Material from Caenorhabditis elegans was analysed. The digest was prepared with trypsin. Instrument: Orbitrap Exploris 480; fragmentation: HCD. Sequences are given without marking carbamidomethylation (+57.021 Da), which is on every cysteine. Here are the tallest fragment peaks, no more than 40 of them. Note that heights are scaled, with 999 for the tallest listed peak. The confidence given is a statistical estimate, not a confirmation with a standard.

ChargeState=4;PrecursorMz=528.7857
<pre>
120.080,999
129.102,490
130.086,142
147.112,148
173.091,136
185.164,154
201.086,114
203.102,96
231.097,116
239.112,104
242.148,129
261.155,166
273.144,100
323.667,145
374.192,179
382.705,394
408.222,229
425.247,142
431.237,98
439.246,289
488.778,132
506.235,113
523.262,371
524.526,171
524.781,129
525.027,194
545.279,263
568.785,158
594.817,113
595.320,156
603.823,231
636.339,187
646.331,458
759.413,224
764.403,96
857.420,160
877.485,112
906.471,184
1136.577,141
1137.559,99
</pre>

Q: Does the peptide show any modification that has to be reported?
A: No, there is none to report.

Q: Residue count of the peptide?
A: 17 residues long.

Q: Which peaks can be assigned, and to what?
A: b2-18^2+ 120.080; y1-18 129.102; y1-17 130.086; y1 147.112; TE-28 internal 203.102; TE internal 231.097; TH internal 239.112; IQ internal 242.148; y2 261.155; y4^2+ 273.144; y5^2+ 323.667; b6-17^2+ 374.192; b6^2+ 382.705; y3 408.222; b7^2+ 439.246; b8^2+ 488.778; b4-17 506.235; b4 523.262; precursor-17^4+ 524.526; precursor-17^4+ M+1 524.781; precursor-17^4+ M+2 525.027; y4 545.279; y9^2+ 568.785; b10-18^2+ 594.817; b10-17^2+ 595.320; b10^2+ 603.823; b5 636.339; y5 646.331; y6 759.413; b6 764.403; b7 877.485; y7 906.471; y9 1136.577

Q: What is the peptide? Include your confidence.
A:
1. KQEHIQLVTEFLTHFNK 0.99